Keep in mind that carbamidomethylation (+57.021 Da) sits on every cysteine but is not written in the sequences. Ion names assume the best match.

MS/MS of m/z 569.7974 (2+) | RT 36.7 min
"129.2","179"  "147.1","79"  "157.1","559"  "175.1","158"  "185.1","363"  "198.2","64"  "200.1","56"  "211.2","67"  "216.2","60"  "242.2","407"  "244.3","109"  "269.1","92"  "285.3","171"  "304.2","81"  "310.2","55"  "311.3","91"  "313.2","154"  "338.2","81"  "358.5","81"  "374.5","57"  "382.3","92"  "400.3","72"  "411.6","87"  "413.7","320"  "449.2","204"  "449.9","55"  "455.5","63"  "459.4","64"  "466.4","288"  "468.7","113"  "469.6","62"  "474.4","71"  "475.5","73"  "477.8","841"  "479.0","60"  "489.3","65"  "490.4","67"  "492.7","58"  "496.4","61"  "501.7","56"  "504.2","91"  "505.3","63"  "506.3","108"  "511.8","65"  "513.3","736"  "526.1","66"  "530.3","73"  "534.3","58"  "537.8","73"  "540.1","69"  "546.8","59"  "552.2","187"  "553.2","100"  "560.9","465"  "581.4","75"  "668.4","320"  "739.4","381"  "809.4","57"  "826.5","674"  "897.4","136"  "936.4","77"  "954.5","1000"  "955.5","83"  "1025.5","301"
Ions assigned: 175.1 -> y1, 338.2 -> y2, 466.4 -> y3, 581.4 -> y4, 668.4 -> y5, 739.4 -> y6, 826.5 -> y7, 413.7 -> y7²⁺, 897.4 -> y8, 954.5 -> y9, 477.8 -> y9²⁺, 1025.5 -> y10, 513.3 -> y10²⁺, 185.1 -> b2, 242.2 -> b3, 313.2 -> b4, 400.3 -> b5, 809.4 -> y7-NH3, 936.4 -> y9-H2O, 382.3 -> b5-H2O, 285.3 -> a4, 157.1 -> a2 or y1-H2O, 449.2 -> y8²⁺ or y3-NH3, 560.9 -> prec-H2O²⁺, 955.5 -> y9 iso1
Proposed sequence: LAGASASDKYR (near certain)
Molecular formula: C48H79N15O17
Monoisotopic mass: 1137.5778 Da
Cleavages seen: 10 of 10
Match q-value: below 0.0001
Order not fixed by the main ion series: none

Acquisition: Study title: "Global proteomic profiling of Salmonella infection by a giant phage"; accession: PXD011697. The sample material stems from Salmonella phage SPN3US. Conditions of this sample: material: cells; medium: M9CA medium with glucose. Proteolysis was carried out with trypsin. Mass spectrometer: Orbitrap Fusion Lumos. Fragment masses are of low resolution, good to about 0.5 m/z.